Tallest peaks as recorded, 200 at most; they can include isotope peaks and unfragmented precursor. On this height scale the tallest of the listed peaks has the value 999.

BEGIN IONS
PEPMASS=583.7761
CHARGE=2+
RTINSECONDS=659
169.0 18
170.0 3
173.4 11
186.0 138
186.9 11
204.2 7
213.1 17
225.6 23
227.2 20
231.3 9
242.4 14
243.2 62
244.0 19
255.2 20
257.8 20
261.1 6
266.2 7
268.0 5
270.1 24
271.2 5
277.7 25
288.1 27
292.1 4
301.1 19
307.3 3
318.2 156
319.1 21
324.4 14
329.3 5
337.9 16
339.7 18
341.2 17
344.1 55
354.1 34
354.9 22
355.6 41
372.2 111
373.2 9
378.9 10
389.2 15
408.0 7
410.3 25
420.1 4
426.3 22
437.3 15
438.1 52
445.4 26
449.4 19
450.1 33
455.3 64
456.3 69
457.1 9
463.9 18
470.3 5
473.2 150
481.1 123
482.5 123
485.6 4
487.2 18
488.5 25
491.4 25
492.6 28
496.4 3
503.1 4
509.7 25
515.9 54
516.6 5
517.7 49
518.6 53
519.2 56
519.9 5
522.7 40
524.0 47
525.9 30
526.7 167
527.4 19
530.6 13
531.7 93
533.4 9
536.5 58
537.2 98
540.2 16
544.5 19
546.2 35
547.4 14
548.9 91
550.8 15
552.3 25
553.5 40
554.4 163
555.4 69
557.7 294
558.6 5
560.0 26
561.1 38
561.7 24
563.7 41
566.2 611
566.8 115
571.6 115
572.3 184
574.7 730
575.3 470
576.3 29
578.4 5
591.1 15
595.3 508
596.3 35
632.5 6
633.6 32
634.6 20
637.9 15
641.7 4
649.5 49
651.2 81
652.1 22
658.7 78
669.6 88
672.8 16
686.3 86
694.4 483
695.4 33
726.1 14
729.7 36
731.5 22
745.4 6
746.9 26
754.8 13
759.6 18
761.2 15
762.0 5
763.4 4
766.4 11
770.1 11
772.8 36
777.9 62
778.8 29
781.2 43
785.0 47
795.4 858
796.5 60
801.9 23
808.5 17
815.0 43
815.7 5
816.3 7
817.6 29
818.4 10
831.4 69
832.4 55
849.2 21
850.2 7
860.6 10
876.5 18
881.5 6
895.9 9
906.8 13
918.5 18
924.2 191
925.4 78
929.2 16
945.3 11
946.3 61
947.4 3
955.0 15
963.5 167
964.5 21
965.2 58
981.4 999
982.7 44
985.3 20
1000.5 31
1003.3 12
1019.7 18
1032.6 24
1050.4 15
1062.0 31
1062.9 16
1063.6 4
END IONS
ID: NAGETVNYNGK - secure
Formula: C48H75N15O19 | Calculated mass: 1165.5364 Da | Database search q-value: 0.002 | Precursor neutral mass: 1165.538 Da | Termini: one end was not made by the enzyme | Order not shown by the fragments: G10-K11
Labelled peaks:
b2: 186.0
b3: 243.2
y3: 318.2
a4: 344.1
b4-H2O: 354.1
b4: 372.2
b4 M+1: 373.2
b5-NH3: 456.3
b5-NH3 M+1: 457.1
b5: 473.2
y4: 481.1
y10++: 526.7
b6-H2O: 554.4
b6-H2O M+1: 555.4
b6: 572.3
parent-H2O++: 574.7
y5: 595.3
y5 M+1: 596.3
b7: 686.3
y6: 694.4
y6 M+1: 695.4
y7: 795.4
y7 M+1: 796.5
b8-H2O: 831.4
b8: 849.2
b8 M+1: 850.2
y8: 924.2
y8 M+1: 925.4
b9: 963.5
y9: 981.4

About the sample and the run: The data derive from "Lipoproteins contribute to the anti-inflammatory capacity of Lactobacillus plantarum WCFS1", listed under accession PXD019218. Source organism: Lactiplantibacillus plantarum WCFS1. Sample details: strain: WCFS1; material: culture supernatant proteins; medium: chemically defined medium; extract: TCA precipitation, SDS-PAGE gel slices; genotype: lgt deletion mutant; fraction: gel slice 2. Proteolysis: trypsin. Instrument: LTQ Orbitrap; fragmentation: CID. MS2 resolution: low (0.5 m/z tolerance).